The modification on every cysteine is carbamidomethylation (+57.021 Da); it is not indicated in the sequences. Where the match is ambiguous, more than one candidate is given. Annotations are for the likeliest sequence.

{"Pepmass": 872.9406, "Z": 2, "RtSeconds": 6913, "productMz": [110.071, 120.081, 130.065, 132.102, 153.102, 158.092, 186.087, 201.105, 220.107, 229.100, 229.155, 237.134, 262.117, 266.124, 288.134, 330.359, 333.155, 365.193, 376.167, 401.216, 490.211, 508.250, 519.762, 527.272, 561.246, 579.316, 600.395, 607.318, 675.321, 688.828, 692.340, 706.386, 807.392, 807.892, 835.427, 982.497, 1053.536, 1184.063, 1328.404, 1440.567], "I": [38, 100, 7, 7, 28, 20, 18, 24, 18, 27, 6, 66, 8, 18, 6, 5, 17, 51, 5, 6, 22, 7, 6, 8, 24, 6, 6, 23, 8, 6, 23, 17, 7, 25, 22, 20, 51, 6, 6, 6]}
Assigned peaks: 120.081 -> F immonium, 237.134 -> b2, 1053.536 -> b9, 365.193 -> b3, 110.071 -> H immonium, 229.100 -> int(PM), 561.246 -> int(PMFNA), 201.105 -> int(PM-CO), 692.340 -> y6, 607.318 -> b5, 835.427 -> b7, 490.211 -> int(PMFN), 982.497 -> b8, 158.092 -> int(NA-CO), 186.087 -> int(NA), 266.124 -> int(HQ), 706.386 -> b6, 333.155 -> int(FNA), 675.321 -> y6-NH3, 262.117 -> int(FN), 527.272 -> b9++, 132.102 -> y1, 508.250 -> int(HQLE), 807.392 -> b14++, 376.167 -> int(PMF)
Peptide: VHQLEVEFAPMFNAL
Probability: 99%
Formula: C81H121N19O22S
Calculated monoisotopic mass: 1743.8654 Da
Error: +0.7 ppm
Cleavages seen: 8 of 14
Protein: BMA-NAP-1 (Bma-nap-1, A0A0K0J8P5)
Location: 55-69
Observed mass: 1743.867 Da
Peptide ends: one end was not made by the enzyme

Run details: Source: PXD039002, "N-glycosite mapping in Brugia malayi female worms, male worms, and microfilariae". Taxonomy: Brugia malayi. Recorded for this sample: material: whole worms; time: adult female; treatment: PNGase F deglycosylation in 18O water; extract: total tryptic peptides (no enrichment). The peptides result from digestion with trypsin. The fragmentation method was HCD, and the measurements were made on Q Exactive.